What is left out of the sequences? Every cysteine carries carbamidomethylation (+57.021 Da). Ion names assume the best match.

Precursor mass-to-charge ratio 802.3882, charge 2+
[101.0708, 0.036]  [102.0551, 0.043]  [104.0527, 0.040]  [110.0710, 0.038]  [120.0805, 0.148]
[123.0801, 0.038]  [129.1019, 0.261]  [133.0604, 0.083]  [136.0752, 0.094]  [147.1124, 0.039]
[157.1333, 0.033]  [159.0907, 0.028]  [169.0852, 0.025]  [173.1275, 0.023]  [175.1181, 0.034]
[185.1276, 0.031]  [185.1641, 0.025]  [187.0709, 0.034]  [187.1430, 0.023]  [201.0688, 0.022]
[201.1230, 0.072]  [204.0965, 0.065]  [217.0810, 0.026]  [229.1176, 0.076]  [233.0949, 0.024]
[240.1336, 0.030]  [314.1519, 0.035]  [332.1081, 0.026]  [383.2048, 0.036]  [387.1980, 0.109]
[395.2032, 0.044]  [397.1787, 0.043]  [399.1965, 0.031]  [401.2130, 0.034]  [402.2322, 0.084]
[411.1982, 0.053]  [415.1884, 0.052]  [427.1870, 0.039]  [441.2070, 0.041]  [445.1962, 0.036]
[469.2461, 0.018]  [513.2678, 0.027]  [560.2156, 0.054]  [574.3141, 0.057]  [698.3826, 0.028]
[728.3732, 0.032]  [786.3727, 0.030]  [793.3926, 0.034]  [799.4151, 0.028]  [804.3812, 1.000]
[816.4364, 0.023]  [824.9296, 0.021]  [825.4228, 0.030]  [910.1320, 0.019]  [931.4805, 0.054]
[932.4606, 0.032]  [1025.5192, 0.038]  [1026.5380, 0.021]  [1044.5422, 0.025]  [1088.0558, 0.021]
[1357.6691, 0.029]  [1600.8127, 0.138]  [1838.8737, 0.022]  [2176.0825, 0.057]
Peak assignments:
y1 +N: 133.0604
y2 +A: 204.0965
y5 +EKI: 574.3141
y7 +EI: 816.4364
y8 +D: 931.4805
y9 +L: 1044.5422
b2 +LD: 229.1176
b4 +TD: 445.1962
b5 +D: 560.2156
y2-NH3: 187.0709
y7-NH3: 799.4151
y9-H2O: 1026.5380
y12-H2O: 1357.6691
b4-H2O: 427.1870
a2: 201.1230
p-H2O++: 793.3926
immonium E: 102.0551
Possible identities:
1. LDTDDLDEIEKIAN - almost certain
Formula: C67H110N16O29
Theoretical neutral mass: 1602.7625 Da
Bond coverage: 8 of 13
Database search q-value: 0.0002
Precursor neutral mass: 1602.762 Da
Order not shown by the fragments: L1-D2, T3-D4, E8-I9, E10-I12

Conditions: The study's record names Homo sapiens and Mus musculus. Recorded for this sample: method: HCD, Orbitrap MS/MS peak list (MaxQuant). The protease here was trypsin. Peaks come from MaxQuant's processed lists, in which most multiply charged fragments are given as 1+.